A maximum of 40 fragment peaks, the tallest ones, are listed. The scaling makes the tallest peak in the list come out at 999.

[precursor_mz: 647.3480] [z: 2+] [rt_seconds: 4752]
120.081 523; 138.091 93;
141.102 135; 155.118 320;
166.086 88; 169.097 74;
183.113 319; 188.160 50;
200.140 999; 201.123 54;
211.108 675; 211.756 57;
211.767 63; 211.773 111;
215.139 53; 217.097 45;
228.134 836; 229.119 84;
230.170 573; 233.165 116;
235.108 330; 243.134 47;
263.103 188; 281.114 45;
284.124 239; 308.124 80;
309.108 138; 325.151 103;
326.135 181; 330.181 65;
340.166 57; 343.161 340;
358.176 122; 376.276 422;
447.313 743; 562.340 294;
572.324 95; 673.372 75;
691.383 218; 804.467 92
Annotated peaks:
376.276  y1
447.313  y2
562.340  y3
691.383  y4
804.467  y5
228.134  b2
343.161  b3
673.372  y4-H2O
211.108  b2-NH3
325.151  b3-H2O
326.135  b3-NH3
200.140  a2
201.123  LD-CO internal
215.139  LE-CO internal
229.119  LD internal
235.108  DF-CO internal
243.134  LE internal
263.103  DF internal
120.081  immonium F
230.170  cleaved tag
Best match: NLDFLEDAK[TMT6plex] (99%)
Modified residues: a TMT 6/10/11-plex tag on K9
Molecular formula: C55[13C]4H93N12[15N]O19
Calculated mass: 1292.6815 Da
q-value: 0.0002
Source protein: Probable rRNA-processing protein EBP2 homolog (CG1542, Q9V9Z9)
Position in protein: 225-233
Organism: Drosophila melanogaster
Stretches of unproven order: N1-L2

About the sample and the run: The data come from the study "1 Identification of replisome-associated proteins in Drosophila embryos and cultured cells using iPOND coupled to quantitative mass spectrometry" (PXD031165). Organism: Drosophila melanogaster. Sample conditions: material: whole embryos; time: 3-5 h after egg laying (post-MZT); extract: iPOND streptavidin pull-down of EdU-labelled nascent chromatin; multiplexed conditions: EdU pulse and thymidine chase replicates. Proteolytic enzyme: trypsin. The experiment used HCD for fragmentation.